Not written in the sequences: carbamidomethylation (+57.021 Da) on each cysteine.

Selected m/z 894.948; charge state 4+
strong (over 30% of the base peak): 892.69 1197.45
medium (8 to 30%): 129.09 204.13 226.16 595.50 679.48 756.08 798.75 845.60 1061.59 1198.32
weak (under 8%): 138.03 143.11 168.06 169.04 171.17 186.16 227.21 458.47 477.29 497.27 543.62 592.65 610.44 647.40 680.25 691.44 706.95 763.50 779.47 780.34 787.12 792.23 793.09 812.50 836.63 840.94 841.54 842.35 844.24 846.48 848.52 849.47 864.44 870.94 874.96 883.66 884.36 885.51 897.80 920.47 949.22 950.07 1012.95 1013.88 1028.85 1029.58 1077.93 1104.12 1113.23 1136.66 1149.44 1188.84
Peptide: VAPKPAT[Phospho]PDKVPAAEQIPEAEPPKDEESFRPR [high]
Modifications: phosphorylation on T7
Calculated monoisotopic mass: 3575.7661 Da
Share of listed intensity explained: 46%
Cleavages seen: 8 of 31
Species: Homo sapiens
Neutral mass: 3575.763 Da
Order taken from the database: V1-A2, P3-P8, D9-V11, P12-A13, A14-Q16, P18-E21, P22-D25, E26-R32
Fragment ions: 143.11: a2; 171.17: b2; 647.40: b7-H3PO4; 679.48: y11++; 792.23: b16-H3PO4++; 798.75: y21+++; 840.94: b16++; 842.35: b8; 848.52: b17-H3PO4++; 892.69: y15++; 920.47: y7; 949.22: y16++; 1061.59: b21-H3PO4++ or y28+++; 1113.23: y19++; 1197.45: y21++

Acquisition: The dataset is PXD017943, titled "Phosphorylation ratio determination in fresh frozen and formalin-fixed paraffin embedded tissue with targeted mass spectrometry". This one is from Homo sapiens. The sample: material: fresh frozen brain tissue; clinical group: normal brain. Mass spectrometer used: Orbitrap Fusion Lumos. Fragments were measured at unit resolution, so match them within 0.5 m/z.